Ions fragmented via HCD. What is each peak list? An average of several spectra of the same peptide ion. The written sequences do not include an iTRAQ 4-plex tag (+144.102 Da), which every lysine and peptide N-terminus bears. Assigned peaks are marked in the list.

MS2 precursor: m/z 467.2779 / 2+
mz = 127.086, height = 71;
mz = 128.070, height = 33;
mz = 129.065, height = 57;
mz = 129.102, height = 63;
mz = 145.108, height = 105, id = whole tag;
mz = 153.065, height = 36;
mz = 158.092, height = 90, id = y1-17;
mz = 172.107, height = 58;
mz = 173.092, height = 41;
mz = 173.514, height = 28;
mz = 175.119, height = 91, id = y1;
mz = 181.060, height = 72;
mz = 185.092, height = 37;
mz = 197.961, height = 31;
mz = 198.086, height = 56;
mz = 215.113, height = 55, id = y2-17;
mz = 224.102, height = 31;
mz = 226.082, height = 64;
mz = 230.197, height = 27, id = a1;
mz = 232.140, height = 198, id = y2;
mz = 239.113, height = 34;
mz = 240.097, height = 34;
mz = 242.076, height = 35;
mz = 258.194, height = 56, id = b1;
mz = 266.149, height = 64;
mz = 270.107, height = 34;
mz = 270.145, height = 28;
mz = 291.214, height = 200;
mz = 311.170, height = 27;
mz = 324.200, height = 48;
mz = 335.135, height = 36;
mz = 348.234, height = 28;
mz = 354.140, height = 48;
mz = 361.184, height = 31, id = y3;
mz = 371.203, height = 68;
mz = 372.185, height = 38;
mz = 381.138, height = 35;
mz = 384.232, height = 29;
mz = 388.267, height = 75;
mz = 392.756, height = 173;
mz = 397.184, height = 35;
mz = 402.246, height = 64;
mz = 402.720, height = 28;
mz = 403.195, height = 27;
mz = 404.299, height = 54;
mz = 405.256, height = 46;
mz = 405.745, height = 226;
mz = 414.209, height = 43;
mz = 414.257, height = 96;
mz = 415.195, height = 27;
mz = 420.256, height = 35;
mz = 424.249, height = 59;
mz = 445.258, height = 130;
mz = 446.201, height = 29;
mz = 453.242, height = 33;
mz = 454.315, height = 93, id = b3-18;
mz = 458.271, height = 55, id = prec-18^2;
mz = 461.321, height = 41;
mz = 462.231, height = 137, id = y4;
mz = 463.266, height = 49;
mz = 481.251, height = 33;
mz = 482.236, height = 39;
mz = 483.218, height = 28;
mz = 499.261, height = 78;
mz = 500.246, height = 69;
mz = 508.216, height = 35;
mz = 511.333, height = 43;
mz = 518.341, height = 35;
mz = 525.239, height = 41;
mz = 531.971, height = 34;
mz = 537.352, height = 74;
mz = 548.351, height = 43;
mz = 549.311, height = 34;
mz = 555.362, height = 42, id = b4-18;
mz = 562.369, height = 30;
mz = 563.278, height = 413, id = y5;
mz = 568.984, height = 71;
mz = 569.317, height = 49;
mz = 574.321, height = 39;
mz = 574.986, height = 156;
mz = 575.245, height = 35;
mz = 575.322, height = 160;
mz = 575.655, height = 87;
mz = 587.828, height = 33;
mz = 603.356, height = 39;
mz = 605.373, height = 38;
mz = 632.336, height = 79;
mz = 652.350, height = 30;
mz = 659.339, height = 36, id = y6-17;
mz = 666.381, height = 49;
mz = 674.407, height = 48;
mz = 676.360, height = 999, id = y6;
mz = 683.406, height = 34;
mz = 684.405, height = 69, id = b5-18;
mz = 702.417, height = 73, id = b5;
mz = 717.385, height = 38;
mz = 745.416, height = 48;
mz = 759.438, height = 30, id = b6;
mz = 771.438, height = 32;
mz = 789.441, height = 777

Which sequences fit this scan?
ILTTEGR
Conf.: 99%